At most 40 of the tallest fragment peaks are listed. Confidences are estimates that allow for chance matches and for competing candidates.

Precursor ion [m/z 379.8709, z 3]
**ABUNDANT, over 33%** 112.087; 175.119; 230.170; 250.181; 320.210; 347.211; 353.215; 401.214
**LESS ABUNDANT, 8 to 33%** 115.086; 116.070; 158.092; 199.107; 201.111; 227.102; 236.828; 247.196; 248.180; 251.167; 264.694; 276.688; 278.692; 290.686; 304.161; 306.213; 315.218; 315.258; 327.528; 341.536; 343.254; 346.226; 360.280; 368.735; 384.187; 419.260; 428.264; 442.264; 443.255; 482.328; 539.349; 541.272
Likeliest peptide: (tmt)-LRGT(ph)PER
How sure: 99%
Mods: a TMT 6/10/11-plex tag on the N-terminus and phosphorylation on T4; Theoretical neutral mass: 1136.5906 Da; Intensity explained: 61%; Bonds covered: 6 of 6; From protein: [F-actin]-monooxygenase MICAL3 (MICAL3, Q7RTP6); Residues: 884-890; Residues the ladder does not order: none
Ion assignments: 175.119 y1, 304.161 y2, 401.214 y3, 201.111 y3^2+, 343.254 b1, 250.181 b2^2+, 278.692 b3^2+, 158.092 y1-NH3, 384.187 y3-NH3, 541.272 y5-H3PO4, 482.328 b2-NH3, 539.349 b3-NH3, 320.210 b4-H3PO4^2+, 368.735 b5-H3PO4^2+, 315.258 a1, 347.211 parent-H3PO4^3+, 199.107 int(PE-CO), 227.102 int(PE), 112.087 R-NH3 immonium, 230.170 whole tag

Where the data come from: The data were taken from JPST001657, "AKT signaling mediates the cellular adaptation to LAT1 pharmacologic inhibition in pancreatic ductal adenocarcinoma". The sample comes from Homo sapiens. Cleavage enzyme: trypsin. Run on Q Exactive.